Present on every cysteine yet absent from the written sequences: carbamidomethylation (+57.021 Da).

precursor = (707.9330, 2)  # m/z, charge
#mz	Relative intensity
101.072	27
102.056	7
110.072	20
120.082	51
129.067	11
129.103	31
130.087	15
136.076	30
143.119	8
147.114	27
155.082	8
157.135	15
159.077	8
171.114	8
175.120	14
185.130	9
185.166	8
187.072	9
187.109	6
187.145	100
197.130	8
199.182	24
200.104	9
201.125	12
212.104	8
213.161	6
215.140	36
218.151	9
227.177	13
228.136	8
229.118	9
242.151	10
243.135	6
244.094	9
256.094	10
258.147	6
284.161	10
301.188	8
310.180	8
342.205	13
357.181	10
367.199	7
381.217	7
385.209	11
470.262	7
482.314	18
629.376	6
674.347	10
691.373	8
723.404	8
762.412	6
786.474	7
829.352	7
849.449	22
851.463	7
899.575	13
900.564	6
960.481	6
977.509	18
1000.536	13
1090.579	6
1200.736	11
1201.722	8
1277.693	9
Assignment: TISTILQDLLVAK - 90%
Elemental formula: C64H115N15O20
Error: +5.1 ppm
Share of listed intensity explained: 39%
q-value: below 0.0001
Precursor neutral mass: 1413.851 Da
Order taken from the database: T1-I2, S3-L6, Q7-V11
Peak assignments: 147.114 -> y1; 218.151 -> y2; 786.474 -> y7; 1200.736 -> y11; 215.140 -> b2; 129.103 -> y1-H2O; 130.087 -> y1-NH3; 201.125 -> y2-NH3; 197.130 -> b2-H2O; 284.161 -> b3-H2O; 385.209 -> b4-H2O; 187.145 -> a2; 342.205 -> internal-DLL; 357.181 -> internal-LQD; 470.262 -> internal-ILQD; 101.072 -> Imm-Q

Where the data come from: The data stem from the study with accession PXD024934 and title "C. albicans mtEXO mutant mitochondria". Material from Candida albicans was analysed. Experimental condition: material: isolated mitochondria; extract: FASP trypsin digest. The peptides come from proteins digested with trypsin. Data were collected with HCD fragmentation on LTQ Orbitrap Elite.